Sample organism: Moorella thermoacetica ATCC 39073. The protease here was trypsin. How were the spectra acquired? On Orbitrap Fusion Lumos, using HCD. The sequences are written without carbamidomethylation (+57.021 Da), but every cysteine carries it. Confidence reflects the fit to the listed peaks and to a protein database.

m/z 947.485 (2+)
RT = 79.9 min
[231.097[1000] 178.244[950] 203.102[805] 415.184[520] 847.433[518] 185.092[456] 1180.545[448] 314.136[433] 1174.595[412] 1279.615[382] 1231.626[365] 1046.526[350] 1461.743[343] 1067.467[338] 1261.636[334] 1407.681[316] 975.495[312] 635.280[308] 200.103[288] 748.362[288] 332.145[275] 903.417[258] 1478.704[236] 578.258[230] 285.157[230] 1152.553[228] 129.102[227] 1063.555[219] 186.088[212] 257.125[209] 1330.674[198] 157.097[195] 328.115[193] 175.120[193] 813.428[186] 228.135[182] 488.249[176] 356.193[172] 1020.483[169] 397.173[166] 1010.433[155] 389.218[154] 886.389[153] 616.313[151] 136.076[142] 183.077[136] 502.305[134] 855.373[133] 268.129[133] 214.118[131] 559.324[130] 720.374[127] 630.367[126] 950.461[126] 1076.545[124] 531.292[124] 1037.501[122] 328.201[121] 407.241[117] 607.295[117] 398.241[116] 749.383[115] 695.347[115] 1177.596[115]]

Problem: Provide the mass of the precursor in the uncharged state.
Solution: First m/z − 1.00728, then × 2: 1892.955 Da.

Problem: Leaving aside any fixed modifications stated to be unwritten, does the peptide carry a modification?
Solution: No, none to report.

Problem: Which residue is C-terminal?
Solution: L/I, leucine or isoleucine.

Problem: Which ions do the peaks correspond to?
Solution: 1461.743 (y14), 231.097 (b2), 332.145 (b3), 1010.433 (b9), 1067.467 (b10), 1180.545 (b11), 1279.615 (b12), 1407.681 (b13), 1478.704 (b14), 398.241 (y4-H2O), 559.324 (y11-NH3^2), 314.136 (b3-H2O), 415.184 (b4-H2O), 855.373 (b8-H2O), 695.347 (b13-H2O^2), 203.102 (a2), 1152.553 (a11), 257.125 (int AQG), 285.157 (int QGV), 328.115 (int PDD), 356.193 (int AQGV), 407.241 (int HGIV), 578.258 (int PDDIH), 635.280 (int PDDIHG)

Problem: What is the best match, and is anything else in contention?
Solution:
* TETTPDDIHGIVQAQGVL 99%

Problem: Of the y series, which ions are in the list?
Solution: y14.

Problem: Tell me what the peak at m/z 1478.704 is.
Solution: m/z 1478.704 is due to b14, that is, the first 14 residues (TETTPDDIHGIVQA), charge 1+.